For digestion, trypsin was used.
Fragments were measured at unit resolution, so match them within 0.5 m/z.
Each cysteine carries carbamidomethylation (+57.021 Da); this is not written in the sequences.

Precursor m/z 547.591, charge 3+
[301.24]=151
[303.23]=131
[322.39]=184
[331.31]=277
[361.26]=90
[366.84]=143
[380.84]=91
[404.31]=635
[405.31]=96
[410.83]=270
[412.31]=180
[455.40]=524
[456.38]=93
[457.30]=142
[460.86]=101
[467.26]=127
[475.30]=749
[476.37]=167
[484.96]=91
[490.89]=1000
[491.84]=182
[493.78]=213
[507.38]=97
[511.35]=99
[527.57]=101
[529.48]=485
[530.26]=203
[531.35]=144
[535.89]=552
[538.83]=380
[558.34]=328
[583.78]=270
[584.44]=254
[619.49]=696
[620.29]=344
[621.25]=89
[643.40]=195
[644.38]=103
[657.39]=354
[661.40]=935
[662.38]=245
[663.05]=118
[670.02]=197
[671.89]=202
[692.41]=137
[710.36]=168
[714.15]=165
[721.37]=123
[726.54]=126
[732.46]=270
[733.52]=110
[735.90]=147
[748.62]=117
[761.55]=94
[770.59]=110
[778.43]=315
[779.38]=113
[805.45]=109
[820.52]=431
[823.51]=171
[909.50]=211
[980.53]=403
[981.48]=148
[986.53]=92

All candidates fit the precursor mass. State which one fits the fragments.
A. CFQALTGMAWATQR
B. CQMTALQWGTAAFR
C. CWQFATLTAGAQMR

(A)
A count of matched b and y ions gives 15 for A, 2 for B and 2 for C.

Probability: 0.99
Assignments: y2 at 303.23, y3 at 404.31, y4 at 475.30, y5 at 661.40, y6 at 732.46, y8^2 at 460.86, y9^2 at 511.35, b6 at 721.37, b7 at 778.43, b8 at 909.50, b8^2 at 455.40, b9 at 980.53, b9^2 at 490.89, b10^2 at 583.78, b11^2 at 619.49, b12^2 at 670.02, y4-18 at 457.30, y5-18 at 643.40, y3 13C at 405.31, y4 13C at 476.37, y5 13C at 662.38, y6 13C at 733.52, b7 13C at 779.38, b9 13C at 981.48